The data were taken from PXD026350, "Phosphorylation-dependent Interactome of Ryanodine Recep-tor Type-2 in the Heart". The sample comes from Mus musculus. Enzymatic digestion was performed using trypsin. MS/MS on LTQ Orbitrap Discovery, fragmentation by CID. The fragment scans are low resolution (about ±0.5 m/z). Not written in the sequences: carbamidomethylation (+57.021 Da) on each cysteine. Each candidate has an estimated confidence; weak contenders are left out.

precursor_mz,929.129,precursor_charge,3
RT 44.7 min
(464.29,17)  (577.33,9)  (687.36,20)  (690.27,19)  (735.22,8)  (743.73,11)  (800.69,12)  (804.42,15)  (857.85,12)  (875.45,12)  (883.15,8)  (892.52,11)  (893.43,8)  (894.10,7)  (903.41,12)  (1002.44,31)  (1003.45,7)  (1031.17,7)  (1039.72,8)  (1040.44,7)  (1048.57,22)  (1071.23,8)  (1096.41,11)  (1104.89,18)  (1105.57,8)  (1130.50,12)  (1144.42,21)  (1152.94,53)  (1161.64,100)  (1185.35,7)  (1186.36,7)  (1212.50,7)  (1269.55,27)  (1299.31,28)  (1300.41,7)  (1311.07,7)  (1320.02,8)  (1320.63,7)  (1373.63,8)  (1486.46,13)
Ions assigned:
y4: 464.29
y5 +I: 577.33
y6 +L: 690.27
y10: 1185.35
y15++: 892.52
y20++: 1186.36
b6: 804.42
b7 +V: 903.41
b8 +V: 1002.44
b9 +Q: 1130.50
b11 +NE: 1373.63
b11++: 687.36
b12 +I: 1486.46
b12++: 743.73
b13++ +N: 800.69
b14++ +N: 857.85
b17++ +M[Oxidation]SF: 1048.57
b18++ +L: 1104.89
b19++ +I: 1161.64
b20++ +T: 1212.50
b21++ +D: 1269.55
b22++ +T: 1320.02
b22-H2O++: 1311.07
a7: 875.45
b12-H2O++ or b12-NH3++: 735.22
b18-NH3++ or b18-H2O++: 1096.41
b19-H2O++ or b19-NH3++: 1152.94
b8 isotope: 1003.45
Proposed sequence: REEQNFVVQNEINNM[Oxidation]SFLITDTK
Match confidence: high
Other candidates: nothing close
Mods: oxidation on M15 | From protein: Ryanodine receptor 2 (Ryr2, E9Q401) | Residues the ladder does not order: R1-E3, Q4-F6, N10-E11, M15-F17